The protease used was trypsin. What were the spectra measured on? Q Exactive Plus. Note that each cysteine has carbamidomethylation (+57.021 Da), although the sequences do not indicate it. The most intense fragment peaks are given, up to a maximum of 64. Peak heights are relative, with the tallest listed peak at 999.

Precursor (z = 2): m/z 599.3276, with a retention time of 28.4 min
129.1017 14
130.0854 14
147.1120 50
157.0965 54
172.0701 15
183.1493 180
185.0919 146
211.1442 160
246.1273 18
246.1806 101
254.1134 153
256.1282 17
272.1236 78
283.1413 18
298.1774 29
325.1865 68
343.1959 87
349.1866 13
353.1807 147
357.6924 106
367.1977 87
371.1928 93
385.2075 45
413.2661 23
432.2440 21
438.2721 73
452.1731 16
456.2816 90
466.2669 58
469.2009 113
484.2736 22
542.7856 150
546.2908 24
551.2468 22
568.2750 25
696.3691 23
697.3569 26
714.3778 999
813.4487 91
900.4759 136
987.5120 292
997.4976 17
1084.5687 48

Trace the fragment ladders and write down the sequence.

In neutral form, the 2+ precursor at m/z 599.3276 has a mass of 1196.641 Da.

y series read C-terminus first; origin at water plus a proton (19.018):
y1 147.1120: +128.0942 = K
y2 246.1806: +99.0686 = V
y(n) 432.2440: +186.0634 = a gap that could be W, or A + D, or E + G
y(n) 546.2908: +114.0468 = N
y(n) 714.3778: +168.0870 = a gap that could be A + P
y(n) 813.4487: +99.0709 = V
y(n) 900.4759: +87.0272 = S
y(n) 987.5120: +87.0361 = S
y(n) 1084.5687: +97.0567 = P
Spacing between the final y ion and MH+: 113.08 = L/I

Here is the b series, read from the N-terminus and starting from a proton (1.007):
b2 211.1442: +210.1369 = a gap that could be L/I + P
b3 298.1774: +87.0332 = S
b4 385.2075: +87.0301 = S
b5 484.2736: +99.0661 = V

Putting the steps together: LPSSV[gap 168.0870]N[gap 186.0634]VK. This is not a full sequence. Leu and Ile weigh the same, so both are written L.

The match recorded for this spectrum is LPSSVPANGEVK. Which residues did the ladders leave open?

168.0870 Da is PA, whose residues add up to 168.090.
186.0634 Da is GE, whose residues add up to 186.064.
Total: 1196.640 Da calculated, 1196.641 Da from the precursor.

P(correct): 99%
Peak assignments: {"y1-H2O": 129.1017, "y1-NH3": 130.0854, "y1": 147.1120, "internal PS-CO": 157.0965, "internal NG": 172.0701, "a2": 183.1493, "internal PS": 185.0919, "b2": 211.1442, "y2": 246.1806, "internal PSS-H2O": 254.1134, "internal PSS": 272.1236, "internal PAN": 283.1413, "b3": 298.1774, "y7++": 357.6924, "b4-H2O": 367.1977, "internal PSSV": 371.1928, "b4": 385.2075, "y4": 432.2440, "a5": 456.2816, "b5-H2O": 466.2669, "internal PANGE": 469.2009, "b5": 484.2736, "y11++": 542.7856, "y5": 546.2908, "internal PANGEV": 568.2750, "y7-H2O": 696.3691, "y7-NH3": 697.3569, "y7": 714.3778, "y8": 813.4487, "y9": 900.4759, "y10": 987.5120, "y11": 1084.5687}